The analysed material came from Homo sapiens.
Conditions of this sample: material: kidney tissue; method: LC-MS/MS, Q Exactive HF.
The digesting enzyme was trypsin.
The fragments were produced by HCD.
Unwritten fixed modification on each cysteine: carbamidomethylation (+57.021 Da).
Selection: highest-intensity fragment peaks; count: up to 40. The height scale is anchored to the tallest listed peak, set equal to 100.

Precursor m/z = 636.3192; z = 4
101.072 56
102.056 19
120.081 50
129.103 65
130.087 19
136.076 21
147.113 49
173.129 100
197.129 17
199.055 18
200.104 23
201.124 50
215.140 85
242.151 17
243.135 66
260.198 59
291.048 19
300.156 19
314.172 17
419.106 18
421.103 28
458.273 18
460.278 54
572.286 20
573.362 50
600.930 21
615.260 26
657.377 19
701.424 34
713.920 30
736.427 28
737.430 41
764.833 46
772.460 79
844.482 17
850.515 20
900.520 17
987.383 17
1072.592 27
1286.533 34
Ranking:
* LEGDASDFHEQIADLQAQIAELK as its M+1 isotope (0.90)
Calculated mass: 2540.2395 Da | Backbone bonds with an ion: 11 of 22 | Species: Homo sapiens | Measured neutral mass: 2541.248 Da (M+1 peak)
Ion assignments: 101.07 (imm(Q)), 102.06 (imm(E)), 120.08 (imm(F)), 129.10 (y1-H2O), 130.09 (y1-NH3), 147.11 (y1), 200.10 (int QA), 215.14 (a2), 242.15 (int QI), 243.14 (b2), 260.20 (y2), 300.16 (b3), 314.17 (int IAE), 460.28 (y4), 573.36 (y5), 615.26 (b11²⁺), 701.42 (y6), 764.83 (b14²⁺), 772.46 (y7), 900.52 (y8)